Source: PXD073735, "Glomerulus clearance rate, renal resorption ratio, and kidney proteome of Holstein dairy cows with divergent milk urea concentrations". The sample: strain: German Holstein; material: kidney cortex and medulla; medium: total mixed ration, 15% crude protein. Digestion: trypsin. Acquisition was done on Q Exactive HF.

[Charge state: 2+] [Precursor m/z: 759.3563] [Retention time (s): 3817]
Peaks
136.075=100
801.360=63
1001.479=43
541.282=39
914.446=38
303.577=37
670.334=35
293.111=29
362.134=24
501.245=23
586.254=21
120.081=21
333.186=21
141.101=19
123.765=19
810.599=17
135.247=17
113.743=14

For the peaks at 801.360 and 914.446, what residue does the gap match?
It works out to 113.086, which fits leucine or isoleucine (L/I) (residue mass 113.084).

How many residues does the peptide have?
Residue count: 13.

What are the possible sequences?
1. (pyro)-QLYESLMEAHASR, 99%

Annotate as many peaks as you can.
- 136.075: immonium Y
- 293.111: internal YE
- 333.186: y3
- 501.245: y9^2+
- 541.282: y5
- 586.254: b5-18
- 801.360: y7
- 914.446: y8
- 1001.479: y9

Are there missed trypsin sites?
Count: 0.

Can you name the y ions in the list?
y3, y5, y7, y8 and y9.